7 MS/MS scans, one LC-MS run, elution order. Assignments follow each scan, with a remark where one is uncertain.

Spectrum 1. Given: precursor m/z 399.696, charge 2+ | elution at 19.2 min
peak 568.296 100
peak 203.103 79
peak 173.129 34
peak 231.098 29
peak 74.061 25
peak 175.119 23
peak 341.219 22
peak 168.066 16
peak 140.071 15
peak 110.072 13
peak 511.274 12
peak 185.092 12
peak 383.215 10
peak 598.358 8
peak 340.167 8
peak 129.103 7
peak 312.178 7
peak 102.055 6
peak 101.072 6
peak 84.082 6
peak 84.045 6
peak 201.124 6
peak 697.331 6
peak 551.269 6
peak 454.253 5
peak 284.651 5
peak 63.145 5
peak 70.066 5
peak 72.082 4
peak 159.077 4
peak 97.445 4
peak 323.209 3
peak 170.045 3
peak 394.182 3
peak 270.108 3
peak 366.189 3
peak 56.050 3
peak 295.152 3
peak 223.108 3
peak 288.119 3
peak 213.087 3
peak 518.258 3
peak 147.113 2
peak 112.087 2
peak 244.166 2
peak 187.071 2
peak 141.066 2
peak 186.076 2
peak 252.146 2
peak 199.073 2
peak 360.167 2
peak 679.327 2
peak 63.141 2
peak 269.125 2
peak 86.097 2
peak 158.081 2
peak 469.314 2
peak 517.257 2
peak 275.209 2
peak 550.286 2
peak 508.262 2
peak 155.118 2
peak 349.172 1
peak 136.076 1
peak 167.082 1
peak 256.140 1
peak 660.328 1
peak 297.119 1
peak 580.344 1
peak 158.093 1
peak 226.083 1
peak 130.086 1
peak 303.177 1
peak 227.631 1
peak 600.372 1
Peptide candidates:
1) TEGGAAHR	99%
Peak identities:
| m/z | ion |
|---|---|
| 74.061 | a1 |
| 84.045 | immonium E-H2O |
| 102.055 | immonium E |
| 110.072 | immonium H |
| 112.087 | immonium R-NH3 |
| 158.093 | y1-NH3 |
| 159.077 | int. EG-CO |
| 175.119 | y1 |
| 187.071 | int. EG |
| 203.103 | a2 |
| 213.087 | b2-H2O |
| 227.631 | y4++ |
| 231.098 | b2 |
| 256.140 | y5++ |
| 270.108 | b3-H2O |
| 284.651 | y6++ |
| 288.119 | b3 |
| 295.152 | y2-NH3 |
| 312.178 | y2 |
| 340.167 | y7-H2O++ |
| 349.172 | y7++ |
| 366.189 | y3-NH3 |
| 383.215 | y3 |
| 454.253 | y4 |
| 511.274 | y5 |
| 551.269 | y6-NH3 |
| 568.296 | y6 |
| 679.327 | y7-H2O |
| 697.331 | y7 |

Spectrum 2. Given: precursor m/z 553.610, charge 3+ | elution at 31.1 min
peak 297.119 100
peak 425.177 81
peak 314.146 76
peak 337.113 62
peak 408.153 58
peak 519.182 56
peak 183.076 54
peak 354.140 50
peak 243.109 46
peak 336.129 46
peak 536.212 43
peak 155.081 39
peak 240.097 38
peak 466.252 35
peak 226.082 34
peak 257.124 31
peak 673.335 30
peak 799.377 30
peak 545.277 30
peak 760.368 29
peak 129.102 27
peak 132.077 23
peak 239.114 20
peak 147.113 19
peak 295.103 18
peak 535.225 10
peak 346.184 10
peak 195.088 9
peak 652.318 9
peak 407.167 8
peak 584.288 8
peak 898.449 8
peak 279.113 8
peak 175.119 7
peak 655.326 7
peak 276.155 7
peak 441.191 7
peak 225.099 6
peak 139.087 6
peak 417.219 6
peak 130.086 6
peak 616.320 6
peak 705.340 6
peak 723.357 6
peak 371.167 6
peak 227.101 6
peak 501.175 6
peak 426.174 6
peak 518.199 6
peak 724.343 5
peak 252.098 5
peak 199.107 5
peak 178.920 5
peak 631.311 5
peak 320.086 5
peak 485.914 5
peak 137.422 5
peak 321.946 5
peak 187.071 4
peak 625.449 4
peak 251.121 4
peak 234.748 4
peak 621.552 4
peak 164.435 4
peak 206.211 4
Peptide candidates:
1) RGGGAAGGASGVSGAGAAGGGR picked at isotope +1	90%
Peak identities:
| m/z | ion |
|---|---|
| 175.119 | y1 |
| 346.184 | y4 |
| 417.219 | y5 |
| 545.277 | y7 |
| 584.288 | b8 |
| 616.320 | y8 |
| 655.326 | b9 |
| 673.335 | y9 |
| 724.343 | b10-H2O |
| 760.368 | y10 |
| 799.377 | b11 |
| 898.449 | b12 |

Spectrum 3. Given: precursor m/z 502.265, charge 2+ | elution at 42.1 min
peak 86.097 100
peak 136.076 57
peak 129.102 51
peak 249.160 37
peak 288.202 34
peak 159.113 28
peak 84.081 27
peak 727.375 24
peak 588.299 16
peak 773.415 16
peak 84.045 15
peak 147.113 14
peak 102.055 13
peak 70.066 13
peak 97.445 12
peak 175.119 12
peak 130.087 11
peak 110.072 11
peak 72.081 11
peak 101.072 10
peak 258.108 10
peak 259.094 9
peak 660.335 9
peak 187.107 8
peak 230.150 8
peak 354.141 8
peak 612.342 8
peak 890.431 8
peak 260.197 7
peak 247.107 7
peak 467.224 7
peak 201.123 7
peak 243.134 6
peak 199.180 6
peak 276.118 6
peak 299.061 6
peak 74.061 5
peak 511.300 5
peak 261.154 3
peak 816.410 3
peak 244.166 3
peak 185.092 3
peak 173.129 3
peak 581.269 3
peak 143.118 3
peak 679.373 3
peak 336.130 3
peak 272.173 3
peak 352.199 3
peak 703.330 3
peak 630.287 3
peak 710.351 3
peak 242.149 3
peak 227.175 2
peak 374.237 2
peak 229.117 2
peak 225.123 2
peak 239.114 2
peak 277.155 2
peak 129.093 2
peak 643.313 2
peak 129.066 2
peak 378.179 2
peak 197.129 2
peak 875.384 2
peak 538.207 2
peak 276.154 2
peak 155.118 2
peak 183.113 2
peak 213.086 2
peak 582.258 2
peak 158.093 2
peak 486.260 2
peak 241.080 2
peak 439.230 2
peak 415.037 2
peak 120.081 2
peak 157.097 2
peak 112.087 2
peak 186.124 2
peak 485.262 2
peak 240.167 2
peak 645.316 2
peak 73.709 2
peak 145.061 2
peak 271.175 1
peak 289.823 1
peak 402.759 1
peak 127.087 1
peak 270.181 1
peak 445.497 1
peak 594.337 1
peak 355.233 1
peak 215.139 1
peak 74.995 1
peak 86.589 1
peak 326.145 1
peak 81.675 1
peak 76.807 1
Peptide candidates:
1) LYN[Deamidated]THLNK	95%
Peak identities:
| m/z | ion |
|---|---|
| 74.061 | immonium T |
| 84.081 | immonium K-NH3 |
| 86.097 | immonium L/I |
| 110.072 | immonium H |
| 129.102 | y1-H2O |
| 130.087 | y1-NH3 |
| 136.076 | immonium Y |
| 147.113 | y1 |
| 249.160 | a2 |
| 261.154 | y2 |
| 277.155 | b2 |
| 336.130 | int. N[Deamidated]TH-H2O |
| 352.199 | int. THL |
| 354.141 | int. N[Deamidated]TH |
| 374.237 | y3 |
| 467.224 | int. N[Deamidated]THL |
| 511.300 | y4 |
| 594.337 | y5-H2O |
| 612.342 | y5 |
| 630.287 | b5 |
| 710.351 | y6-NH3 |
| 727.375 | y6 |
| 890.431 | y7 |

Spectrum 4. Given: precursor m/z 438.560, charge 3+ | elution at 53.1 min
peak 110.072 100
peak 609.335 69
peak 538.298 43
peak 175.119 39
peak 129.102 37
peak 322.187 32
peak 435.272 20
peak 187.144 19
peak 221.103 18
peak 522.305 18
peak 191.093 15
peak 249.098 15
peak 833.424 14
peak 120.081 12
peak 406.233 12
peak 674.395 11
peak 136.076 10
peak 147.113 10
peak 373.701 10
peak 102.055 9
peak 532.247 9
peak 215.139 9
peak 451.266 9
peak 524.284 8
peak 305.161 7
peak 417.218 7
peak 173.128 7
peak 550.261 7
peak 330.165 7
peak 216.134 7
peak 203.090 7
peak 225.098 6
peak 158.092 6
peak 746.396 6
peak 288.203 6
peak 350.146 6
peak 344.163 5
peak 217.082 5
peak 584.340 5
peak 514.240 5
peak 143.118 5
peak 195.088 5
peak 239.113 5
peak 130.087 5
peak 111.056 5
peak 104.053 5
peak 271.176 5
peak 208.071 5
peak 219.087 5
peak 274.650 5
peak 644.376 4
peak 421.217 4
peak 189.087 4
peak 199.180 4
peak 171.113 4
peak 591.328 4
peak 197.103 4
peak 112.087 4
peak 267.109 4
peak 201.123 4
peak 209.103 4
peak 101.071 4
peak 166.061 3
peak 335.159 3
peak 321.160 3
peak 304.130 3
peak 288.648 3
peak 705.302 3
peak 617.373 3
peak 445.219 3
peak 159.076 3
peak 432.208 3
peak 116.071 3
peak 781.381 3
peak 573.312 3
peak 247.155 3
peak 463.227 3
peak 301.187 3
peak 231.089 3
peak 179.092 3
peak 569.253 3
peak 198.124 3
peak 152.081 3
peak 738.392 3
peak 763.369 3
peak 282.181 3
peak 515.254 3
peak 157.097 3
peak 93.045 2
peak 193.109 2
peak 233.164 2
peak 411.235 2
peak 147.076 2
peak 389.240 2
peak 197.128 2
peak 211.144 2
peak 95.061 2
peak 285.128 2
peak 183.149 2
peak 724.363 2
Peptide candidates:
1) [Acetyl]-SHTLSHASYLR	90%
Peak identities:
| m/z | ion |
|---|---|
| 102.055 | a1 |
| 110.072 | immonium H |
| 112.087 | immonium R-NH3 |
| 136.076 | immonium Y |
| 158.092 | y1-NH3 |
| 159.076 | int. AS |
| 173.128 | int. LS-CO |
| 175.119 | y1 |
| 187.144 | int. TL-CO |
| 197.103 | int. SH-CO |
| 197.128 | int. TL-H2O |
| 201.123 | int. LS |
| 209.103 | int. HA |
| 215.139 | int. TL |
| 225.098 | int. SH |
| 239.113 | a2 |
| 249.098 | b2-H2O |
| 267.109 | b2 |
| 271.176 | y2-NH3 |
| 288.203 | y2 |
| 344.163 | b6-H2O++ |
| 350.146 | b3-H2O |
| 373.701 | y6++ |
| 417.218 | y7++ |
| 432.208 | b8++ |
| 451.266 | y3 |
| 463.227 | b4-H2O |
| 524.284 | y9++ |
| 538.298 | y4 |
| 550.261 | b5-H2O |
| 591.328 | y5-H2O |
| 609.335 | y5 |
| 746.396 | y6 |
| 833.424 | y7 |

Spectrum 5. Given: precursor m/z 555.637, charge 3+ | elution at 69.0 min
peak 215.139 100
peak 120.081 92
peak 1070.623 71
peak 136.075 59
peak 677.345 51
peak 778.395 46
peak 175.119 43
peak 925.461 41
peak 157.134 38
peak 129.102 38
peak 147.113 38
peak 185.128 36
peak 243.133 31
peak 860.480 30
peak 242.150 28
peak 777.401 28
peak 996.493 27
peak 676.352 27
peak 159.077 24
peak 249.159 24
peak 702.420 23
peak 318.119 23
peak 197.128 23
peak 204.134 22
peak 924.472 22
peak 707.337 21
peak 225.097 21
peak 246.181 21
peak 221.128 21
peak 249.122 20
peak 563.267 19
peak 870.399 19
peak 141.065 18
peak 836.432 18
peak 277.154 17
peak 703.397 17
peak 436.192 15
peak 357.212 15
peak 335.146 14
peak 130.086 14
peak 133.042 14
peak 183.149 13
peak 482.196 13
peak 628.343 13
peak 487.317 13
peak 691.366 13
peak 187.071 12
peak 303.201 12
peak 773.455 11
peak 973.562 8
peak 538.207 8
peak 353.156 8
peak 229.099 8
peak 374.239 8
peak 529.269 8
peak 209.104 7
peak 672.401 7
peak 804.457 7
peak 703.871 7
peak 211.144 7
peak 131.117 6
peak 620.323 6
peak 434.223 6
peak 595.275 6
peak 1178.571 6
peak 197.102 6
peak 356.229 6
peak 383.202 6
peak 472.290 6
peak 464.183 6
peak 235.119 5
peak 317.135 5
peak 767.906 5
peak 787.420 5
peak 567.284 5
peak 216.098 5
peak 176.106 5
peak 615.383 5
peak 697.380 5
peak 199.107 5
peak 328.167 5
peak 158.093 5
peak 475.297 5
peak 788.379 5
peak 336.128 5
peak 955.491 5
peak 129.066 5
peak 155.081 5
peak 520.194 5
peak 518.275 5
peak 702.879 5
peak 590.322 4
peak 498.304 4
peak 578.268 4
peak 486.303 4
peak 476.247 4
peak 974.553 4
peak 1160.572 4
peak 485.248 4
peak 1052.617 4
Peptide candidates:
1) LQ[Deamidated]QSHPLSASQIQVK	80%
2) LQQ[Deamidated]SHPLSASQIQVK	20%
Peak identities (best match):
| m/z | ion |
|---|---|
| 129.102 | y1-H2O |
| 130.086 | y1-NH3 |
| 147.113 | y1 |
| 215.139 | a2 |
| 243.133 | b2 |
| 246.181 | y2 |
| 335.146 | int. QSH-H2O |
| 353.156 | int. QSH |
| 356.229 | y3-H2O |
| 357.212 | y3-NH3 |
| 374.239 | y3 |
| 482.196 | int. Q[Deamidated]QSH |
| 487.317 | y4 |
| 567.284 | a5 |
| 578.268 | b5-NH3 |
| 595.275 | b5 |
| 615.383 | y5 |
| 702.420 | y6 |
| 702.879 | y13-H2O++ |
| 767.906 | y14-NH3++ |
| 773.455 | y7 |
| 787.420 | b7-H2O |
| 788.379 | b7-NH3 |
| 860.480 | y8 |
| 973.562 | y9 |
| 1052.617 | y10-H2O |
| 1070.623 | y10 |
| 1160.572 | b11-H2O |
| 1178.571 | b11 |

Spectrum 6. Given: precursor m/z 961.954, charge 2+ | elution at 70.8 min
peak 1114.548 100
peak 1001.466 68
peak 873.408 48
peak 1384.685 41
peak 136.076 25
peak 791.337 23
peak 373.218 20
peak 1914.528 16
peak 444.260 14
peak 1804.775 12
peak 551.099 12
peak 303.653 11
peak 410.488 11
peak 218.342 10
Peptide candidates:
1) EVYM[Oxidation]GNVIQGGEGQ[Deamidated]APTR	85%
2) something unlisted	15%
Peak identities:
| m/z | ion |
|---|---|
| 136.076 | immonium Y |
| 373.218 | y3 |
| 444.260 | y4 |
| 791.337 | b7-H2O |
| 873.408 | y9 |
| 1001.466 | y10 |
| 1114.548 | y11 |
| 1384.685 | y14 |

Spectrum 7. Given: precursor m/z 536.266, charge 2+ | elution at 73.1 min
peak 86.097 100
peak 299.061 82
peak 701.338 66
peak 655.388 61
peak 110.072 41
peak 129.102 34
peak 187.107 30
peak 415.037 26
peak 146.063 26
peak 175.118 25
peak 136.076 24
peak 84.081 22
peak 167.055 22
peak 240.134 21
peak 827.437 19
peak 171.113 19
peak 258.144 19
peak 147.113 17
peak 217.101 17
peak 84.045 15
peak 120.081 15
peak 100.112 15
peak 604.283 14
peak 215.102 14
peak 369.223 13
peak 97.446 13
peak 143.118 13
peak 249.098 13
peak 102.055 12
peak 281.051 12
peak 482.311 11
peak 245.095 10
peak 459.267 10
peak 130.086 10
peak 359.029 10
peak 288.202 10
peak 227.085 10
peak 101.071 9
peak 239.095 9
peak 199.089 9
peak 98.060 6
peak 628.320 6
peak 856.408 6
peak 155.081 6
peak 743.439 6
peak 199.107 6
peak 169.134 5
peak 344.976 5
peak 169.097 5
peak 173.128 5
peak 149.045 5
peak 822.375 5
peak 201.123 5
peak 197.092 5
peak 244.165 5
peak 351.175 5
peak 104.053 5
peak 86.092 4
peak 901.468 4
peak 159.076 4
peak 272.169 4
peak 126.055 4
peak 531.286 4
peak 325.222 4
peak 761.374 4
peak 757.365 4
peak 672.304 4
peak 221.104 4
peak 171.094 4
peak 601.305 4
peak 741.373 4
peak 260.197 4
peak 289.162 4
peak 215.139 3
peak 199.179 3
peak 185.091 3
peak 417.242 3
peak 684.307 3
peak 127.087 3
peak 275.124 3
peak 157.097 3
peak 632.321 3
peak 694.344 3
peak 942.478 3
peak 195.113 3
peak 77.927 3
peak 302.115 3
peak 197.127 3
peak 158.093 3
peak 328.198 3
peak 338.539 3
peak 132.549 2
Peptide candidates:
1) [Acetyl]-MAGDPVANVR	75%
2) something unlisted	25%
Peak identities:
| m/z | ion |
|---|---|
| 104.053 | immonium M |
| 146.063 | a1 |
| 158.093 | y1-NH3 |
| 175.118 | y1 |
| 217.101 | a2 |
| 227.085 | b2-H2O |
| 245.095 | b2 |
| 302.115 | b3 |
| 328.198 | y6++ |
| 459.267 | y4 |
| 655.388 | y6 |
| 684.307 | b7 |
| 827.437 | y8 |

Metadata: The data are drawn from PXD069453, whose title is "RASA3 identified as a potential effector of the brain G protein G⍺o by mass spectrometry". In terms of species, the sample is from Mus musculus. Whole brain lysate pretreated with GDP or GTPγS; anti-Gαo or control IgG crosslinked-bead IP; short SDS-PAGE gel plug, in-gel trypsin digestion; nanoACQUITY UPLC C18, Q Exactive Plus DDA HCD. Peptides were produced with trypsin as the protease. Acquired on Q Exactive Plus with HCD.